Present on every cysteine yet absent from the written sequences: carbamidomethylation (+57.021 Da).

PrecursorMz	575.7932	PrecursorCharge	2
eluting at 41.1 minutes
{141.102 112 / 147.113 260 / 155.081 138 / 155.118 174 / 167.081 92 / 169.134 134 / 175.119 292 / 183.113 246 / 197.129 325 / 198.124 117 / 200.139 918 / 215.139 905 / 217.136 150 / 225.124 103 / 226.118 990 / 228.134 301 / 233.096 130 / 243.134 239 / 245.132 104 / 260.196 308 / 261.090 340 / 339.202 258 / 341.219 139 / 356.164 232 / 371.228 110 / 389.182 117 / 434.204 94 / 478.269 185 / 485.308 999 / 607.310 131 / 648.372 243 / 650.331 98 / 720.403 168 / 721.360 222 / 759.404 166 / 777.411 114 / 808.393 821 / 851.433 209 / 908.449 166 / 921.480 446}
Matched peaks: 147.113 y1; 260.196 y2; 485.308 y4; 648.372 y5; 777.411 y6; 908.449 y7; 243.134 b2; 371.228 y3-NH3; 759.404 y6-H2O; 225.124 b2-H2O; 356.164 b3-H2O; 215.139 a2; 339.202 PQI internal; 389.182 YPQ internal
Peptide matches:
- ELMEYPQIK (confidence 99%)
Modified residues: none
Calculated mass: 1149.5740 Da
Precursor mass error: -1.9 ppm
Bond coverage: 6 of 8
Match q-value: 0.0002
Protein's organism: Madurella mycetomatis
Peptide ends: one end was not made by the enzyme

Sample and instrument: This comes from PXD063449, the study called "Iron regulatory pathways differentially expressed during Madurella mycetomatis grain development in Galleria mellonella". Sample origin: Madurella mycetomatis. Madurella mycetomatis grain formation was studied in a Galleria mellonella larval infection model by transcriptomics. Sample conditions: strain: MM55; material: mycelia; treatment: iron limitation; time: 7 days; medium: iron-deplete yeast nitrogen base with glucose and glutamine, pH 6.5; extract: SDS lysate, FASP tryptic digest. The sample was digested using trypsin. Note that the data were acquired on Q Exactive with HCD fragmentation.